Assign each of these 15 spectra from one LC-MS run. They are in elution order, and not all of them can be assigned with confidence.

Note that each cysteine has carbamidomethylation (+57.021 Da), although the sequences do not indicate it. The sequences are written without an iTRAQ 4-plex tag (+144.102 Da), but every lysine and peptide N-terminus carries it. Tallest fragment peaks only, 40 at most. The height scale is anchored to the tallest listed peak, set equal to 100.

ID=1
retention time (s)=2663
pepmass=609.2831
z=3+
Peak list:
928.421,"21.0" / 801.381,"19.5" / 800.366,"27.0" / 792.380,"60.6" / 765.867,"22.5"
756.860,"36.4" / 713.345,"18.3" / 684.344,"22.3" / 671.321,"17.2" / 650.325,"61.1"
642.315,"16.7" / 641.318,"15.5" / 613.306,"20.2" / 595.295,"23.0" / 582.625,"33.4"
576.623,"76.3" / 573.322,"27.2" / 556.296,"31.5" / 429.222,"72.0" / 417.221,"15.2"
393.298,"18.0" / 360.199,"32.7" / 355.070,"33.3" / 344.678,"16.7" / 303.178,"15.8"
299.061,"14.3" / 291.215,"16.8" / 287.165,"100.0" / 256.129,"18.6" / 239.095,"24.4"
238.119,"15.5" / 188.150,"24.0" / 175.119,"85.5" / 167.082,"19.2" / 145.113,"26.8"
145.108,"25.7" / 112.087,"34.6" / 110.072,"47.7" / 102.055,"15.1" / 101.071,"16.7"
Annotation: y1 +R at 175.119, y5 at 573.322, y5(2+) at 287.165, y6(2+) +D at 344.678, y12(2+) at 650.325, b2 +AS at 303.178, b3 +G at 360.199, y5-17 at 556.296, y6-17 at 671.321, y7-17 at 800.366, y8-17 at 928.421, y12-18(2+) at 641.318, y15-98(2+) at 756.860, b4-98 at 429.222, b6-98 at 613.306, b7-98 at 684.344, b14-98(2+) at 713.345, a1 at 188.150, parent-98(3+) at 576.623, PSA-18 internal at 238.119, PSA internal at 256.129, Imm-Q at 101.071, Imm-E at 102.055, Imm-R-17 at 112.087, tag ion at 145.108
Hits:
  ASGS[+79.9663]PSAVQEDGRGQR (very likely)

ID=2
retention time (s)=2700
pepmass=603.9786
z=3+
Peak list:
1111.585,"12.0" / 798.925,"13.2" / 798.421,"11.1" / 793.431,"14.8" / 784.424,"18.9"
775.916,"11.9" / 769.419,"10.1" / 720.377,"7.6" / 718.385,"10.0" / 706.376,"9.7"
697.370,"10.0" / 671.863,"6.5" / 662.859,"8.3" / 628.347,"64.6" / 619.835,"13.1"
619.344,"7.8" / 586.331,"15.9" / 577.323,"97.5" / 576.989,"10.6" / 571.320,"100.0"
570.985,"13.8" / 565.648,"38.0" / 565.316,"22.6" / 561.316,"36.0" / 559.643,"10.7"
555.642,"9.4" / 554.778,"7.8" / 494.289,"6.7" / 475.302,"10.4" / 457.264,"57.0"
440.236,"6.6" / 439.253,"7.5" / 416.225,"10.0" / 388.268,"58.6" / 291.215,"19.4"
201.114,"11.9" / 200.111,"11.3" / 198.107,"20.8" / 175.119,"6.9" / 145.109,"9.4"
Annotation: y1 +K at 291.215, y2 +P at 388.268, y3 +S at 475.302, y5 +DQ at 718.385, y7(2+) +LR at 494.289, y10(2+) +PGN at 628.347, y4-17 at 586.331, y10-18(2+) at 619.344, y10-17(2+) at 619.835, y11-98(2+) at 662.859, y12-98(2+) at 706.376, b3-98 at 457.264, parent-98(3+) at 571.320, tag ion at 145.109
Hits:
  RSS[+79.9663]PGNLRDQSPK (very likely)

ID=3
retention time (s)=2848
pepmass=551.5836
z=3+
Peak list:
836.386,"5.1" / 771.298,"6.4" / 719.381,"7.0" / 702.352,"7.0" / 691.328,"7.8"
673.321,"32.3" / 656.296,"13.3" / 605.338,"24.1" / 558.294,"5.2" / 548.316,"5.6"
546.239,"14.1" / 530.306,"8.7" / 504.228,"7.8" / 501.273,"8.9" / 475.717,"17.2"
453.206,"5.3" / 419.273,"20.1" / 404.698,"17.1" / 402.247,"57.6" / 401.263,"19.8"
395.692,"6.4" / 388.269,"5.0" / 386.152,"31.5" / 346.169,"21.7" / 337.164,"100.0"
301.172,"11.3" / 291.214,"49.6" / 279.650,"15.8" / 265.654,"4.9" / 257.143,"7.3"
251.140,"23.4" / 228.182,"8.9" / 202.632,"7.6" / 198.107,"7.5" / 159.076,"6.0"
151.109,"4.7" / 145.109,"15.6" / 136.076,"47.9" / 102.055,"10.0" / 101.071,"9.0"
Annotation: y1 +K at 291.214, y2 +Q at 419.273, y3 +E at 548.316, y4 +G at 605.338, y5 +N at 719.381, b1(2+) +R at 151.109, b5 at 771.298, b5(2+) at 386.152, y2-18 at 401.263, y2-17 at 402.247, y3-18 at 530.306, y3-18(2+) at 265.654, y5-17 at 702.352, b3-98 at 501.273, b3-98(2+) at 251.140, b4-98 at 558.294, b4-98(2+) at 279.650, b5-98 at 673.321, b5-98(2+) at 337.164, b6-98 at 836.386, b7-98(2+) at 475.717, b8-98(2+) at 504.228, Imm-Q at 101.071, Imm-E at 102.055, Imm-Y at 136.076, tag ion at 145.109
Hits:
  RMS[+79.9663]GDYNGEQK (near certain)

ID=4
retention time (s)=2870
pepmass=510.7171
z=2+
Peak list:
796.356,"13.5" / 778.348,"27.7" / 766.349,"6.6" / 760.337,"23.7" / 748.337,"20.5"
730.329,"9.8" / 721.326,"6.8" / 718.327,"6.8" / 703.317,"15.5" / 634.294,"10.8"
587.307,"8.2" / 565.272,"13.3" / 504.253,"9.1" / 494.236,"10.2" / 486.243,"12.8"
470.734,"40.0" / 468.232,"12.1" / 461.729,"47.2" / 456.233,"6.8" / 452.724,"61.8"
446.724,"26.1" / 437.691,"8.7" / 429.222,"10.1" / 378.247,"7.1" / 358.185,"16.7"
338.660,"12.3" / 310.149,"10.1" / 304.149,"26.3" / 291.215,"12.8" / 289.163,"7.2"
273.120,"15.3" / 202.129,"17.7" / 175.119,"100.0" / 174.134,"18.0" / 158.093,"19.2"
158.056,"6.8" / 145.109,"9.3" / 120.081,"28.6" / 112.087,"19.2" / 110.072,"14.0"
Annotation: y1 +R at 175.119, y4 +GFD at 494.236, y5 +A at 565.272, b1 +G at 202.129, b2 +S at 289.163, y1-17 at 158.093, y2-17 at 273.120, y6-98 at 634.294, y7-98 at 721.326, b3-98 at 358.185, b4-98 at 429.222, b5-98 at 486.243, b7-98 at 748.337, a1 at 174.134, parent-98(2+) at 461.729, Imm-R-17 at 112.087, Imm-F at 120.081, tag ion at 145.109
Hits:
  GSS[+79.9663]AGFDR (near certain)

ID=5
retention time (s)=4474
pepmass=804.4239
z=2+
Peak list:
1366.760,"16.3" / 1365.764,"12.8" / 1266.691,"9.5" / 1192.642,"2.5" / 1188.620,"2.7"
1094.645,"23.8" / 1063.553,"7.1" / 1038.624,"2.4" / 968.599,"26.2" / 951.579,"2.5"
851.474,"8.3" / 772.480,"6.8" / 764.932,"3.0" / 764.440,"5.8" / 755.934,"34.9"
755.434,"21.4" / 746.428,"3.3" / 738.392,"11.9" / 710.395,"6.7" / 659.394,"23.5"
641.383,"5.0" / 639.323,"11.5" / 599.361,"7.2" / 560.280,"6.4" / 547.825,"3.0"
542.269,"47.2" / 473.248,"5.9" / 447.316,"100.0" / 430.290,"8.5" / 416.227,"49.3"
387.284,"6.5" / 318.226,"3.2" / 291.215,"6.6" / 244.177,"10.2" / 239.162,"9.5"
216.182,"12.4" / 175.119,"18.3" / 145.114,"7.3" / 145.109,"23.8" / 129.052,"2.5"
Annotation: y1 +R at 175.119, y2 +K at 447.316, y4 +PD at 659.394, y5 +L at 772.480, y7 +PV at 968.599, b1 +V at 244.177, b3 +GD at 416.227, b4 +G at 473.248, y2-17 at 430.290, y4-18 at 641.383, y7-17 at 951.579, y9-98 at 1094.645, y9-98(2+) at 547.825, y11-98 at 1266.691, b5-98 at 542.269, b6-98 at 639.323, b7-98 at 738.392, b8-98 at 851.474, b10-98 at 1063.553, a1 at 216.182, parent-98(2+) at 755.434, tag ion at 145.109, parent-98(2+) M+1 at 755.934
Hits:
  VGDGS[+79.9663]PVLPDKR (near certain)

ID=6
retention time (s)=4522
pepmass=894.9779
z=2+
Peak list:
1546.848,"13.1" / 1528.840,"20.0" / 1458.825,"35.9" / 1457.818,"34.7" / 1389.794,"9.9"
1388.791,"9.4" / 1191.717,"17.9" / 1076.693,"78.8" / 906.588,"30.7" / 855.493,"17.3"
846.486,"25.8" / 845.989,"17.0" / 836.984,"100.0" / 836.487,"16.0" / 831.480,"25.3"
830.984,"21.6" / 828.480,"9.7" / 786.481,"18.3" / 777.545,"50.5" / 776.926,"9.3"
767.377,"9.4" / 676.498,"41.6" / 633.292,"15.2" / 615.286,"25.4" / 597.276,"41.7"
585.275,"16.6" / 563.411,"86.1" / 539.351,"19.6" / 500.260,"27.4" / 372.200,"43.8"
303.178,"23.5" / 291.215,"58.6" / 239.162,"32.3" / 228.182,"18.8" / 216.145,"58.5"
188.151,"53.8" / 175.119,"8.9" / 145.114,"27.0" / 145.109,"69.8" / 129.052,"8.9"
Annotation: y1 +K at 291.215, y2 +K at 563.411, y3 +L at 676.498, y4 +T at 777.545, y5 +E at 906.588, y7 +GL at 1076.693, y8 +D at 1191.717, b1 +A at 216.145, b2 +S at 303.178, y10-98 at 1388.791, b3-98 at 372.200, b4-98 at 500.260, b5-98 at 615.286, a1 at 188.151, parent-98(2+) at 845.989, tag ion at 145.109, parent-98(2+) M+1 at 846.486, y10-98 M+1 at 1389.794
Hits:
  ASS[+79.9663]QDGLETLKK (near certain)

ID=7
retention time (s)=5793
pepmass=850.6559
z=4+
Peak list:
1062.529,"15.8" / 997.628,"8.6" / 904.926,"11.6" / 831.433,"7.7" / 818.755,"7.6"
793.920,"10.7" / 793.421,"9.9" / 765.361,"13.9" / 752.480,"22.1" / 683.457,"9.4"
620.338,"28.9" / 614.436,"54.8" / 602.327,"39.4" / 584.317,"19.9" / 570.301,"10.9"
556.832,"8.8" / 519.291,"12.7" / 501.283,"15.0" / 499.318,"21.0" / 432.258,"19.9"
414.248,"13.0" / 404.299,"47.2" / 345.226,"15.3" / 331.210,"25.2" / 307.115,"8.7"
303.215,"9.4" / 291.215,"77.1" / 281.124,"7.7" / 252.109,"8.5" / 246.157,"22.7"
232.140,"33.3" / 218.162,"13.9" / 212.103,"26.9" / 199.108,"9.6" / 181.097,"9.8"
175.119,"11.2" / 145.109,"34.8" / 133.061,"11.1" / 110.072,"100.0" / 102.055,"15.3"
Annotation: y1 +K at 291.215, y2 +L at 404.299, y4 +PL at 614.436, b1 +T at 246.157, b2 +V at 345.226, b3 +S at 432.258, b4 +S at 519.291, b5 +T at 620.338, b7 +PN at 831.433, y5-98 at 683.457, b3-18 at 414.248, b4-18 at 501.283, b5-18 at 602.327, a1 at 218.162, TP-18 internal at 181.097, TP internal at 199.108, PN internal at 212.103, HN internal at 252.109, Imm-E at 102.055, Imm-H at 110.072, tag ion at 145.109
Hits:
  TVSSTPNSTAEEEAHDLTEHHNSS[+79.9663]PLLK (likely)

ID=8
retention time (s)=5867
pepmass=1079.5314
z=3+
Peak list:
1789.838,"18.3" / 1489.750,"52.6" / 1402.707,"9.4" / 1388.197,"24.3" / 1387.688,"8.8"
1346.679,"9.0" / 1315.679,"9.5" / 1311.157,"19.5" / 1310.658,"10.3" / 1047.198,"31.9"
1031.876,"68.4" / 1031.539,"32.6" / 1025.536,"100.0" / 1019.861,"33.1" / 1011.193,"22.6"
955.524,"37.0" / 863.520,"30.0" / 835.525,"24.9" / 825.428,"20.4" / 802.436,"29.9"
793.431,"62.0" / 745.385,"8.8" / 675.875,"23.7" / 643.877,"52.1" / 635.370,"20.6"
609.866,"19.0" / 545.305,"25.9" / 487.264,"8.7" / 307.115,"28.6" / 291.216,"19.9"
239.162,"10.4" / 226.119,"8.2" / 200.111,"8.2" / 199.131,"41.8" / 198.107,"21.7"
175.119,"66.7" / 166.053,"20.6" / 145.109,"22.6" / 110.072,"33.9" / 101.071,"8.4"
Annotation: y1 +R at 175.119, y4 +QIE at 545.305, y6 +AE at 745.385, y8 +PI at 955.524, y12 at 1315.679, y13 +S at 1402.707, y14 +S at 1489.750, y25-98(2+) at 1310.658, b11-98(2+) at 675.875, b14-98(2+) at 825.428, Imm-Q at 101.071, tag ion at 145.109, y25-98(2+) M+1 at 1311.157
Hits:
  RM[+15.9949]APT[+79.9663]PIPTRSPSDSSTASTPIAEQIER (toss-up)
  RM[+15.9949]APTPIPTRS[+79.9663]PSDSSTASTPIAEQIER (long shot)
  RM[+15.9949]APTPIPT[+79.9663]RSPSDSSTASTPIAEQIER (long shot)

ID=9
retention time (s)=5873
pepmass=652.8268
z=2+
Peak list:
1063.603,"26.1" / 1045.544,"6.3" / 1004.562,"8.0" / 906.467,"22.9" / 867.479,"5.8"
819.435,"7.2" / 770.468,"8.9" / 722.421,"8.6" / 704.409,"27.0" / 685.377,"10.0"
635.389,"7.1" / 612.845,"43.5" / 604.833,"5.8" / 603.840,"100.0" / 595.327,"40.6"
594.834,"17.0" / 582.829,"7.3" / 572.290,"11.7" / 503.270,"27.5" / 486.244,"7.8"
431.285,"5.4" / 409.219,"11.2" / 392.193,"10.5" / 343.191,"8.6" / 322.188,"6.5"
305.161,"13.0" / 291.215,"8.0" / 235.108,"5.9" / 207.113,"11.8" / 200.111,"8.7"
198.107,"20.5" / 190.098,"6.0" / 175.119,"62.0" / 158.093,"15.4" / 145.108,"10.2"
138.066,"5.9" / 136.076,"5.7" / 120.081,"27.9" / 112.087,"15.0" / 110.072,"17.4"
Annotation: y1 +R at 175.119, y2 +F at 322.188, y3 +S at 409.219, y5 +LL at 635.389, b3 +RSD at 503.270, y1-17 at 158.093, y2-17 at 305.161, y3-17 at 392.193, y6-98 at 704.409, y7-98 at 819.435, y8-98 at 906.467, b3-17 at 486.244, b4-98 at 572.290, b5-98 at 685.377, b5-98(2+) at 343.191, parent-98(2+) at 603.840, SF-28 internal at 207.113, SF internal at 235.108, Imm-R-17 at 112.087, Imm-F at 120.081, tag ion at 145.108
Hits:
  RSDS[+79.9663]LLSFR (near certain)

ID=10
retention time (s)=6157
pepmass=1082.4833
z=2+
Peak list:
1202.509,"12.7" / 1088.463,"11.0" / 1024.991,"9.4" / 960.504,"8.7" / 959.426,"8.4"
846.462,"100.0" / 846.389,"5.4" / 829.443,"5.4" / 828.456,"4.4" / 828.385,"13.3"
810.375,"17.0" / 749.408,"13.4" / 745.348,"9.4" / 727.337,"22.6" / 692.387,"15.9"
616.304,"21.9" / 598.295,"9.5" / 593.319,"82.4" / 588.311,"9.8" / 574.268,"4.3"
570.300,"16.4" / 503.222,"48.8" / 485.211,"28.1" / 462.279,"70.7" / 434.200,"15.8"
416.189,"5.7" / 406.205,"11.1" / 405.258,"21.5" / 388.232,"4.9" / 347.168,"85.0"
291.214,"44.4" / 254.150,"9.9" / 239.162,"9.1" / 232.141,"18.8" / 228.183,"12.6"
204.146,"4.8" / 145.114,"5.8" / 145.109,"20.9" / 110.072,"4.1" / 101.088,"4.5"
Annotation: y1 +K at 291.214, y2 +N at 405.258, y3 +G at 462.279, y4 +M at 593.319, y5 +V at 692.387, y6 +G at 749.408, y7 +P at 846.462, y8 +N at 960.504, b1 +S at 232.141, b2 +D at 347.168, b3 +S at 434.200, y2-17 at 388.232, y7-17 at 829.443, b3-18 at 416.189, b4-98 at 503.222, b5-98 at 616.304, b6-98 at 745.348, b7-98 at 846.389, a1 at 204.146, a3 at 406.205, PGV internal at 254.150, tag ion at 145.109
Hits:
  SDSS[+79.9663]LETMENPGVMGNK (very likely)

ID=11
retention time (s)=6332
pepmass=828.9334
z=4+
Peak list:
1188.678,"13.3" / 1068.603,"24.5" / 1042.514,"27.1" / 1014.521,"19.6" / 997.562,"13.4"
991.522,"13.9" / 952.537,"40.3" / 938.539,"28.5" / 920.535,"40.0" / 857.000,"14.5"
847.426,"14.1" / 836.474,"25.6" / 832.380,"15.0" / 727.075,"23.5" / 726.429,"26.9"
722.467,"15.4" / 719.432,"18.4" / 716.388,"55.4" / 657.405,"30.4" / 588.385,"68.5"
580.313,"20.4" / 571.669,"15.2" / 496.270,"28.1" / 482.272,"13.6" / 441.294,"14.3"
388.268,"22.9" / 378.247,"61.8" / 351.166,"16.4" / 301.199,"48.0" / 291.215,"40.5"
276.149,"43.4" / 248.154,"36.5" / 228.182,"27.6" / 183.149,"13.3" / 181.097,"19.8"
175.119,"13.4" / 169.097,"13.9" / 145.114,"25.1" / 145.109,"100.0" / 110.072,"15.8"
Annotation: y1 +K at 291.215, y2 +S at 378.247, y4 +PL at 588.385, b1 +M at 276.149, b6 at 991.522, b6(2+) at 496.270, b8(2+) +PA at 580.313, b12(2+) at 857.000, b12(3+) at 571.669, y5-98 at 657.405, y8-98 at 938.539, a1 at 248.154, KPA internal at 441.294, PSMQK internal at 716.388, PALAPK internal at 722.467, tag ion at 145.109
Hits:
  MPSMQKPALAPKPASQT[+79.9663]PPSS[+79.9663]PLSK (likely)
  MPSMQKPALAPKPAS[+79.9663]QTPPSS[+79.9663]PLSK (long shot)

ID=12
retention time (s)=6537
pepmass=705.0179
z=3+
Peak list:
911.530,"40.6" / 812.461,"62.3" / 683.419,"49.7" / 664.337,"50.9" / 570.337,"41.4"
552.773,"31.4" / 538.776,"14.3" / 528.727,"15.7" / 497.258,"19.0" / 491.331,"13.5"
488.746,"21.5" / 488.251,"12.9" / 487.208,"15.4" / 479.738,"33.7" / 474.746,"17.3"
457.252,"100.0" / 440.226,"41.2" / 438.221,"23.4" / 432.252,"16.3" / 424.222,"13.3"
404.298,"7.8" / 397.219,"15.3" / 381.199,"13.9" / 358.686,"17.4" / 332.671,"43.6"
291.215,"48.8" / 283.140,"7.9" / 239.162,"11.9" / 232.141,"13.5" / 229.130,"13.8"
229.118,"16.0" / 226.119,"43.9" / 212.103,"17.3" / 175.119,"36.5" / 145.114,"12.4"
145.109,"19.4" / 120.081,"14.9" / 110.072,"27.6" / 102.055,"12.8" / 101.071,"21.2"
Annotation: y1 +R at 175.119, y2 +G at 232.141, y4 +PQ at 457.252, y4(2+) at 229.130, y5 +L at 570.337, y6 +I at 683.419, y7 +E at 812.461, y8 +V at 911.530, b2 +MR at 432.252, b6(2+) at 487.208, y4-17 at 440.226, b4-98 at 664.337, b4-98(2+) at 332.671, b5-98(2+) at 381.199, b6-98(2+) at 438.221, b7-98(2+) at 488.746, b7-18(2+) at 528.727, b8-98(2+) at 552.773, PN internal at 212.103, PQ internal at 226.119, VE internal at 229.118, PQG internal at 283.140, Imm-Q at 101.071, Imm-E at 102.055, tag ion at 145.109
Hits:
  MRYS[+79.9663]PNTQVEILPQGR (near certain)

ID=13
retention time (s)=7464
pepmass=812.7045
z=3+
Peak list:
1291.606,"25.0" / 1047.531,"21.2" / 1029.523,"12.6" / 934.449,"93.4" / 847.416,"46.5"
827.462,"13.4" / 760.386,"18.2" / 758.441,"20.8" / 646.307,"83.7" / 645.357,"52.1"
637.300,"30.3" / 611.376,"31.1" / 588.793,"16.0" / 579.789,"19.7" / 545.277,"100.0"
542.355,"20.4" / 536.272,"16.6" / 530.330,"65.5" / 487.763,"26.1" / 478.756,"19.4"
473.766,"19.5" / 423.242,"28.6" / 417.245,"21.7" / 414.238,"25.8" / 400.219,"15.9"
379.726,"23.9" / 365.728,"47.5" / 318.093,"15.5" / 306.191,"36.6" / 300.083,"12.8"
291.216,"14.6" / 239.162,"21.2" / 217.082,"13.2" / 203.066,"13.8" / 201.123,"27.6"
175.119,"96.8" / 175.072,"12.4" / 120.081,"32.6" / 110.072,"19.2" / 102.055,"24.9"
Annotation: y1 +R at 175.119, y3 +LE at 417.245, y4 +I at 530.330, y5 +D at 645.357, y6 +D at 760.386, y7 +S at 847.416, y8 +S at 934.449, y9 +L at 1047.531, b3 +RQL at 542.355, y3-17 at 400.219, y9-18 at 1029.523, b4-98 at 611.376, b4-98(2+) at 306.191, b5-98 at 758.441, b5-98(2+) at 379.726, b6-98(2+) at 423.242, b7-98(2+) at 487.763, b8-98(2+) at 545.277, b9-98(2+) at 588.793, b10-98 at 1291.606, b10-98(2+) at 646.307, SS internal at 175.072, LS internal at 201.123, DS internal at 203.066, SE internal at 217.082, DSD-18 internal at 300.083, DSD internal at 318.093, Imm-E at 102.055, Imm-F at 120.081
Hits:
  RQLS[+79.9663]FSEDSDLSSDDILER (near certain)

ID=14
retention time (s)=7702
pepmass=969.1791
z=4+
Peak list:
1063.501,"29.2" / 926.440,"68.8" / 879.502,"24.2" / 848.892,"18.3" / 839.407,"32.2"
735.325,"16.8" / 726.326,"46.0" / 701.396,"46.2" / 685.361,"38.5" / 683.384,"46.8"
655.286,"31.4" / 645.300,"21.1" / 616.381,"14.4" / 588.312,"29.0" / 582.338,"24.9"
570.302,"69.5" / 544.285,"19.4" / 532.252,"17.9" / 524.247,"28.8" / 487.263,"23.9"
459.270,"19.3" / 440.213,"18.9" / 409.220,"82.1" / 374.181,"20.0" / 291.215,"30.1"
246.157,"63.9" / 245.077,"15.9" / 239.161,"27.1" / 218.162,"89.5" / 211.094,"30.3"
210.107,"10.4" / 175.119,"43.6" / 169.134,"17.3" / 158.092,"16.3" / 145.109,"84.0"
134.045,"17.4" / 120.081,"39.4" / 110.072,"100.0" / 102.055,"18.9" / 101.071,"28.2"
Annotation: y1 +R at 175.119, y3 +FS at 409.220, y4 +D at 524.247, y5 +M at 655.286, y6 +A at 726.326, y7 +L at 839.407, y8 +S at 926.440, y9 +H at 1063.501, y9(2+) at 532.252, y11(2+) +PE at 645.300, b1 +T at 246.157, b5 at 685.361, y1-17 at 158.092, b14-98(2+) at 848.892, a1 at 218.162, PVQD internal at 440.213, Imm-Q at 101.071, Imm-E at 102.055, Imm-H at 110.072, Imm-F at 120.081, tag ion at 145.109
Hits:
  TPVQDHRSEQSSMS[+79.9663]IEFGQESPEHSLAMDFSR (long shot)
  TPVQDHRS[+79.9663]EQSSMSIEFGQESPEHSLAMDFSR (long shot)
  TPVQDHRSEQSS[+79.9663]MSIEFGQESPEHSLAMDFSR (long shot)
  TPVQDHRSEQS[+79.9663]SMSIEFGQESPEHSLAMDFSR (long shot)

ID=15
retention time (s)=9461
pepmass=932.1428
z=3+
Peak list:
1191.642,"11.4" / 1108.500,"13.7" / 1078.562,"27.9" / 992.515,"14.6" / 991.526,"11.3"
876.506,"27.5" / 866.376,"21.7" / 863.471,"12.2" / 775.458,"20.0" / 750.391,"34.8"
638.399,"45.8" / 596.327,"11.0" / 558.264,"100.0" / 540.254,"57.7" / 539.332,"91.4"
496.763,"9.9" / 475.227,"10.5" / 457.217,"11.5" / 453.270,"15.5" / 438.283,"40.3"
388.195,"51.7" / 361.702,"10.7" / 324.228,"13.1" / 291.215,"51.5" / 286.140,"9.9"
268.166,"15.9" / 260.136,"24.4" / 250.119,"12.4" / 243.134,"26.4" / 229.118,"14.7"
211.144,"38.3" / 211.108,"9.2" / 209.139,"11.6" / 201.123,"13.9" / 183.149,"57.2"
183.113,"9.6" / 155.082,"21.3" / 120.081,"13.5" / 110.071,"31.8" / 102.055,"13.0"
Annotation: y1 +K at 291.215, y2 +F at 438.283, y3 +T at 539.332, y4 +V at 638.399, y5 +H at 775.458, y6 +T at 876.506, y7 +D at 991.526, y8 +S at 1078.562, y9 +L at 1191.642, y9(2+) at 596.327, b1 +D at 260.136, b2 +Q at 388.195, b3 +S at 475.227, b6 +T[+79.9663]PI at 866.376, b8 +IE at 1108.500, b3-18 at 457.217, b4-98 at 558.264, GP internal at 155.082, LS-18 internal at 183.113, PI-28 internal at 183.149, LS internal at 201.123, EV-18 internal at 211.108, PI internal at 211.144, EV internal at 229.118, IE internal at 243.134, GPL internal at 268.166, VEG internal at 286.140, PII internal at 324.228, PIIE internal at 453.270, Imm-E at 102.055, Imm-H at 110.071, Imm-F at 120.081
Hits:
  DQST[+79.9663]PIIEVEGPLLSDTHVTFK (very likely)

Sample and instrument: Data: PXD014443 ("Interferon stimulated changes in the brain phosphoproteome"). Species of origin: Mus musculus. The study asks how type I interferon (IFN-α) changes protein phosphorylation in the brain. Primary mouse microglia and astrocytes were treated with IFN-α for 0, 5, 15 and 30 min, and cerebella of transgenic GIFN39 mice with brain-targeted IFN-α production were compared with wild-type mice. Conditions were multiplexed with isobaric labels, and peptides were split into phospho-enriched and non-phosphorylated populations with HILIC fractionation. For digestion, trypsin was used. Analysis was carried out on Q Exactive.